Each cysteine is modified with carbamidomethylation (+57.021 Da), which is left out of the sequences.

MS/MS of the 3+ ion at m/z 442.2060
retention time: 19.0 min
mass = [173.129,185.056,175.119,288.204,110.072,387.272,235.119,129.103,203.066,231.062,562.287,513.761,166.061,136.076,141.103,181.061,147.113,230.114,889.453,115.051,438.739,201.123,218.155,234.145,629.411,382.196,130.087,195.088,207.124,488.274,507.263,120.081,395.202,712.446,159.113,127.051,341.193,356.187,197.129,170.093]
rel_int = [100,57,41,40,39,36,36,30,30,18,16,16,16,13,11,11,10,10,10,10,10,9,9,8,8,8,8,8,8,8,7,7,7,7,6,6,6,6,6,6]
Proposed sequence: DDGNM[Oxidation]M[Oxidation]K[GG]VLR - confident, 99%
Modified residues: oxidation on M5, oxidation on M6 and a diglycine remnant of ubiquitin on K7
Precursor mass error: +3.8 ppm
Source protein: WD repeat and SOCS box-containing protein 1 (WSB1, Q9Y6I7)
Species: Homo sapiens
Neutral mass: 1323.596 Da
Order not shown by the fragments: G3-M6
Assignments:
ion	m/z
y1	175.119
y2	288.204
y3	387.272
a2	203.066
b2	231.062
y4	629.411
y5-CH4SO	712.446

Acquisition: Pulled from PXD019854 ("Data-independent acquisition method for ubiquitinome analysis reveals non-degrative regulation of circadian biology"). Sampled organism(s): Homo sapiens. Experimental condition: strain: U2OS; material: cells; treatment: MG132 (proteasome inhibitor); dose: 10 µM; time: 4 h; medium: DMEM with 10% fetal bovine serum; extract: diGly (K-ε-GG) antibody enrichment; fraction: pool P2. Enzymatic digestion was performed using trypsin. The peptide ions were fragmented by HCD; the mass spectrometer was Q Exactive.